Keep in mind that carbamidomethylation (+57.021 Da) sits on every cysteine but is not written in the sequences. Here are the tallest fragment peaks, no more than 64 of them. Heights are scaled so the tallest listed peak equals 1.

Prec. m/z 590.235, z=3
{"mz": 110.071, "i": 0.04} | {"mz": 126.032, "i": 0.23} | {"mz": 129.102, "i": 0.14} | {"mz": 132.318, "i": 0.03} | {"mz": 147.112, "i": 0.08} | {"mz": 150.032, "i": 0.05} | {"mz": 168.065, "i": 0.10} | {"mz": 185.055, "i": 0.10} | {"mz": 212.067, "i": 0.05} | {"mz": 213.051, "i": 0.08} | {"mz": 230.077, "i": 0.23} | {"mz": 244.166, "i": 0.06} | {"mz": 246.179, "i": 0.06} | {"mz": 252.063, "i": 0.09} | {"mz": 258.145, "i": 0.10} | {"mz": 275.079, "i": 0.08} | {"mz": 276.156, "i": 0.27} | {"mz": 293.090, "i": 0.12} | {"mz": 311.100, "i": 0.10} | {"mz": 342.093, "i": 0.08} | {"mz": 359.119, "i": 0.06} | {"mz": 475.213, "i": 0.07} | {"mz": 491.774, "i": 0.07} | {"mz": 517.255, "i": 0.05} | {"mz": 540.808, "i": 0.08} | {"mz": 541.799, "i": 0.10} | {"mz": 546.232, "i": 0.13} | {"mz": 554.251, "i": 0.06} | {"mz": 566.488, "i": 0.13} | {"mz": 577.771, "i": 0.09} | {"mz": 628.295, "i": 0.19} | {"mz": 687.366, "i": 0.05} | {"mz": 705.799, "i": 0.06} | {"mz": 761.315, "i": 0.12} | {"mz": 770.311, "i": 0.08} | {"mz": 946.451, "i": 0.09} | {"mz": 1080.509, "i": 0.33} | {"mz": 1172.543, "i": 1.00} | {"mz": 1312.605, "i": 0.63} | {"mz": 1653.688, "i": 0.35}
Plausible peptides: {"DNEGT[Phospho]PEGDSPAKDEK": "75%", "DNEGTPEGDS[Phospho]PAKDEK": "20%"}
Measured neutral mass: 1767.683 Da
Identified fragments for the first candidate:
mz,ion
129.102,y1-H2O
147.112,y1
212.067,b2-H2O
213.051,b2-NH3
230.077,b2
258.145,y2-H2O
276.156,y2
342.093,b3-NH3
359.119,b3
577.771,y11-H2O^2
628.295,y12-H3PO4^2
687.366,y6
705.799,y13^2
761.315,y14-H2O^2
770.311,y14^2
946.451,y9
1172.543,y11
1312.605,y13-H3PO4
1653.688,y15

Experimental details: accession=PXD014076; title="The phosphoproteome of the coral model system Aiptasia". Source organism: Exaiptasia diaphana. Conditions of this sample: material: whole anemones; extract: TiO2 phosphopeptide enrichment after high pH fractionation. Protease for the digest: trypsin. Peaks come from MaxQuant's processed lists, in which most multiply charged fragments are given as 1+.